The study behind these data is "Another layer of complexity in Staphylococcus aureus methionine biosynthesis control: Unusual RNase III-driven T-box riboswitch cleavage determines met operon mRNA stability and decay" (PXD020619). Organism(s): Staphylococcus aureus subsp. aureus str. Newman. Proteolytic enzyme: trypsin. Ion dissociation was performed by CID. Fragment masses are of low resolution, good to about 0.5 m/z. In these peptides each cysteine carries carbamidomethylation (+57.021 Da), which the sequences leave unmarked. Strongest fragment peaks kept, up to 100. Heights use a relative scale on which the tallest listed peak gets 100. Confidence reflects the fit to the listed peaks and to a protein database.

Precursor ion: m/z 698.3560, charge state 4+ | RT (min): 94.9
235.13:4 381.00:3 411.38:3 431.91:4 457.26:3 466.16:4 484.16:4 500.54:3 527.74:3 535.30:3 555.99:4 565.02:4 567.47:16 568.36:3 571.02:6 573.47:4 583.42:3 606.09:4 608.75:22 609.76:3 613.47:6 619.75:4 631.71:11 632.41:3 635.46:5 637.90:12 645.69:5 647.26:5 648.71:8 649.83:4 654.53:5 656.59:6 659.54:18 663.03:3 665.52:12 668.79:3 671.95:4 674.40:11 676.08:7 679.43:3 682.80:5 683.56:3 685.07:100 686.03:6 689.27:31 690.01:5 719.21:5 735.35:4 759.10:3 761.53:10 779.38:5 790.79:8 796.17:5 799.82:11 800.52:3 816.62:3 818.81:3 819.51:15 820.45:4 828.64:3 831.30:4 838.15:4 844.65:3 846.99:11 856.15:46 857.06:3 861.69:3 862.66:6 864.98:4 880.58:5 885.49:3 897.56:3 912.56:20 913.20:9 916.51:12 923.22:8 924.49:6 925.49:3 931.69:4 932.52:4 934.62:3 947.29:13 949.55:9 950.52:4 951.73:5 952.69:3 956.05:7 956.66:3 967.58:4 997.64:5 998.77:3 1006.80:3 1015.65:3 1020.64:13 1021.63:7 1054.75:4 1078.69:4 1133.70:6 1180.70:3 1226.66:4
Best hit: SK[Label:13C(6)15N(2)]LHLNDLHDSEISLISTSGTFSDR[Label:13C(6)15N(4)] - confident, 99%
PTMs: a heavy SILAC label on K2 and a heavy SILAC label on R25
Calculated monoisotopic mass: 2789.3951 Da
Error: -0.1 ppm
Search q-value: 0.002
Protein match: UPF0355 protein SAV0387 (SAV0387, Q99WJ2)
Position in protein: 36-60
Order not shown by the fragments: S1-S14, S19-R25
Ions assigned: y7 at 779.38, y9 at 967.58, b14²⁺ at 799.82, b15²⁺ at 856.15, b16³⁺ at 608.75, b17³⁺ at 637.90, y6-H2O at 674.40, y9-H2O at 949.55, b15-H2O²⁺ at 846.99, b17-H2O²⁺ at 947.29, b16²⁺ or b8-NH3 at 912.56, y9-H2O isotope at 950.52